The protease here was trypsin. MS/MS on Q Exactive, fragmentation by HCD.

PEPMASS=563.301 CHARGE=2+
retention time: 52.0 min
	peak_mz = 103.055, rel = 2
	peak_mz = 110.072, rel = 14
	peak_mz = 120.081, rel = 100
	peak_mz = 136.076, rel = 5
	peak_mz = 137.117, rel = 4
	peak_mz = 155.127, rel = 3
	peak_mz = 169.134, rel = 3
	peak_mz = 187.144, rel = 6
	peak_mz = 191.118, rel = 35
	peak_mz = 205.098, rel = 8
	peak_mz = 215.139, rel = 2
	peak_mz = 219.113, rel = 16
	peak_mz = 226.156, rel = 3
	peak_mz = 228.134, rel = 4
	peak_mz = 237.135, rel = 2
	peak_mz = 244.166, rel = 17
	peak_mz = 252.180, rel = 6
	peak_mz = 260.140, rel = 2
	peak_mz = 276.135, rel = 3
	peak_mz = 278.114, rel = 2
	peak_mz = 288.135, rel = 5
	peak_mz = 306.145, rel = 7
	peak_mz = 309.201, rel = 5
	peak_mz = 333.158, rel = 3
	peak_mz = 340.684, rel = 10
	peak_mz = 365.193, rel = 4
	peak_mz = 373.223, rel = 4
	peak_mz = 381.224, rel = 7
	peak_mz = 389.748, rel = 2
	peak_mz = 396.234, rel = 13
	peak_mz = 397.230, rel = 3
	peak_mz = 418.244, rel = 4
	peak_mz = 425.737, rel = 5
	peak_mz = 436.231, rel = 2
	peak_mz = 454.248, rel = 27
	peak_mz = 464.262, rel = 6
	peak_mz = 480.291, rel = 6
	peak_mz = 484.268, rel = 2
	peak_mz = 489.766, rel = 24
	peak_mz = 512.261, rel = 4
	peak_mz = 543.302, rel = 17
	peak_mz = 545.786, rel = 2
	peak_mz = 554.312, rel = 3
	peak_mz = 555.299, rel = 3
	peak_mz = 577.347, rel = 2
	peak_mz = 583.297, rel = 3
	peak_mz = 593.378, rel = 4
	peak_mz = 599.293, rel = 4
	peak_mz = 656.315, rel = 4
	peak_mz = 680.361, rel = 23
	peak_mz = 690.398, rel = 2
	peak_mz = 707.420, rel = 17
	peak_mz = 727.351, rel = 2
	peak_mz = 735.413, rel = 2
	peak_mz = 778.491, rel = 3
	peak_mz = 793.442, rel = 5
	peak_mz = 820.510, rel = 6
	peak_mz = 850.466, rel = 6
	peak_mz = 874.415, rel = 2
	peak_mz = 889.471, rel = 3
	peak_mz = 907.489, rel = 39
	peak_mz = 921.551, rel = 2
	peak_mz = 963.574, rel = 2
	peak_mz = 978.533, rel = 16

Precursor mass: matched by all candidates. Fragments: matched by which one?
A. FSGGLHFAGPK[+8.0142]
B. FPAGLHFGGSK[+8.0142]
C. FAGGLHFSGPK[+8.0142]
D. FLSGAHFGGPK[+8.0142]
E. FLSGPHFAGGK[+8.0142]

Select C (FAGGLHFSGPK[+8.0142]).

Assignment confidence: 99%
Matched peaks: {"155.127": "y1", "252.180": "y2", "309.201": "y3", "396.234": "y4", "543.302": "y5", "680.361": "y6", "340.684": "y6(2+)", "793.442": "y7", "397.230": "y7(2+)", "850.466": "y8", "425.737": "y8(2+)", "907.489": "y9", "454.248": "y9(2+)", "978.533": "y10", "489.766": "y10(2+)", "219.113": "b2", "276.135": "b3", "333.158": "b4", "583.297": "b6", "874.415": "b9", "137.117": "y1-H2O", "889.471": "y9-H2O", "191.118": "a2", "228.134": "int. GGL", "365.193": "int. GGLH", "110.072": "imm. H", "120.081": "imm. F"}